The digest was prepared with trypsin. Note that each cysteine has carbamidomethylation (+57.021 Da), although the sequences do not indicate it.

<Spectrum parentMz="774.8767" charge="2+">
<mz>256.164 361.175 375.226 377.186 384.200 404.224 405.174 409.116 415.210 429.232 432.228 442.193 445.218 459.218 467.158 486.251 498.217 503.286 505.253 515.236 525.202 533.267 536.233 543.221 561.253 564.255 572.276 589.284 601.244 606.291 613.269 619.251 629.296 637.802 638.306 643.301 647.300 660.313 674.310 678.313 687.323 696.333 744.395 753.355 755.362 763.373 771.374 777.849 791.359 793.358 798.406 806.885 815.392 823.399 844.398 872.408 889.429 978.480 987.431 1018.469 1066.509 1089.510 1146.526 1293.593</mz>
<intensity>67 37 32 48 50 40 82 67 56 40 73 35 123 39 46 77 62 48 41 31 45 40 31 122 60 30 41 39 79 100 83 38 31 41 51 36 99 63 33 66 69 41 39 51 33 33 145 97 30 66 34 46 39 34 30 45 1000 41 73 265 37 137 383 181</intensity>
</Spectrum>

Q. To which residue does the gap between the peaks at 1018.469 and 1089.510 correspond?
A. A difference of 71.041 is observed; it matches alanine (A), residue mass 71.037.

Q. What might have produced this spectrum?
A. VGVFGAEPWTQAMR
Match probability: 0.99

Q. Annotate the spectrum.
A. y(4) = 505.25, y(7) = 889.43, y(7)^2 = 445.22, y(8) = 1018.47, y(9) = 1089.51, y(10) = 1146.53, y(11) = 1293.59, y(11)^2 = 647.30, b(3) = 256.16, y(7)-NH3 = 872.41, int. FGAE = 405.17

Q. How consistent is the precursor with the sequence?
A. -10.7 ppm, based on a calculated m/z of 774.8850.

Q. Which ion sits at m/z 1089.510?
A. The identity of the m/z 1089.510 peak is y(9): the last 9 residues (AEPWTQAMR), charge 1+.

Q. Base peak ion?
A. m/z 889.429 corresponds to y(7), i.e. the last 7 residues (PWTQAMR), charge 1+.

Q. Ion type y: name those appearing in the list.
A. y4, y7, y8, y9, y10 and y11.